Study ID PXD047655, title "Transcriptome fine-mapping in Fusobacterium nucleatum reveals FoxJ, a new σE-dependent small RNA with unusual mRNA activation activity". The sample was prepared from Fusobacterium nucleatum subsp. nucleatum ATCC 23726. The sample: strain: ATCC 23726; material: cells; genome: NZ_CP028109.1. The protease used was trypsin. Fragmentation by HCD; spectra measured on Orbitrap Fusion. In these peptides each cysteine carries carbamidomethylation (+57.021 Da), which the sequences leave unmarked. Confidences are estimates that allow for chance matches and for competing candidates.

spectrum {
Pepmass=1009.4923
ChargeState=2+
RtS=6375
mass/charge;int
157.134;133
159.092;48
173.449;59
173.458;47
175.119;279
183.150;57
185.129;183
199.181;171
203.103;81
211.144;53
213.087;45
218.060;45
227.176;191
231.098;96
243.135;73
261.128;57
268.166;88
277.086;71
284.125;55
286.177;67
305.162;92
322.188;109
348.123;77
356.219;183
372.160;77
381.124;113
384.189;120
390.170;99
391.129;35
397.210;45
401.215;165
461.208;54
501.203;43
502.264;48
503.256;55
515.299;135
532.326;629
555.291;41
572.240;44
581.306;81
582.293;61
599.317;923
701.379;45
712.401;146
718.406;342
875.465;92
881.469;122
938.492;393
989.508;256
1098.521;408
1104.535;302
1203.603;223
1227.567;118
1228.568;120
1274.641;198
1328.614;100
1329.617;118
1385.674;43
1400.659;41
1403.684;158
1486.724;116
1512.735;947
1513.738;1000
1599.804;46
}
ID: TEM(ox)KLATECGYWPIFR - good, 90%
Chemical formula: C91H136N22O26S2 | Theoretical neutral mass: 2016.9438 Da | Precursor error: +13.0 ppm | Intensity explained: 53% | Cleavages seen: 11 of 15 | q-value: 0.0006 | Measured neutral mass: 2016.970 Da | Termini: one end was not made by the enzyme | Order not fixed by the main ion series: T1-E2, M3-K4, L5-A6, P13-I14
Peak labels: W immonium 159.092 | y1 175.119 | a2 203.103 | b2-H2O 213.087 | b2 231.098 | internal LAT-H2O 268.166 | internal LAT 286.177 | y2-NH3 305.162 | y2 322.188 | internal CGY 381.124 | internal TEC 391.129 | y4-NH3 515.299 | y4 532.326 | y5-NH3 701.379 | y5 718.406 | y6 881.469 | y7 938.492 | y8 1098.521 | y9 1227.567 | y9 isotope 1228.568 | y10 1328.614 | y10 isotope 1329.617 | y12 1512.735 | y12 isotope 1513.738